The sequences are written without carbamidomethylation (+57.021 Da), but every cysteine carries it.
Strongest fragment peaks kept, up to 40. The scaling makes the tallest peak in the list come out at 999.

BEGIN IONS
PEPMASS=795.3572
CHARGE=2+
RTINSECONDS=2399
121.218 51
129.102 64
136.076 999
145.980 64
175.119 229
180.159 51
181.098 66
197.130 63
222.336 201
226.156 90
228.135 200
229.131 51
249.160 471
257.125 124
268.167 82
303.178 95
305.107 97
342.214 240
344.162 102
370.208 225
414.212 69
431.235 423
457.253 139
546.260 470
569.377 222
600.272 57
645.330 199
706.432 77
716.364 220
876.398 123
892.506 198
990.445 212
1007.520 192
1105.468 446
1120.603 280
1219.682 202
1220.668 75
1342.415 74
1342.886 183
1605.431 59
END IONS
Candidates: {"[-17.0265]-QPYIDNCAVDQQR": "99%"}
Modifications: cyclisation to pyroglutamate on the N-terminus
Monoisotopic mass: 1588.6940 Da
Error: +3.7 ppm
Share of listed intensity explained: 52%
Cleavages seen: 9 of 12
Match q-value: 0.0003
From protein: HMG box domain-containing protein (SMACR_04352, A0A8S9A3V6)
Location: 302-314
Neutral mass: 1588.700 Da
Fragment ions: 136.08 is imm Y | 175.12 is y(1) | 181.10 is a(2) | 229.13 is internal-QQ-CO | 257.13 is internal-QQ | 303.18 is y(2) | 344.16 is a(3) | 414.21 is y(3)-NH3 | 431.24 is y(3) | 546.26 is y(4) | 600.27 is b(5) | 645.33 is y(5) | 716.36 is y(6) | 876.40 is y(7) | 990.45 is y(8) | 1105.47 is y(9)

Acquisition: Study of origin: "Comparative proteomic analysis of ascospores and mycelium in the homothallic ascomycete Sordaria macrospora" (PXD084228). The biological source of the sample is Sordaria macrospora. Experimental condition: genotype: wild type; medium: SWG medium. The protease here was trypsin. Instrument and fragmentation method: Q Exactive HF, HCD.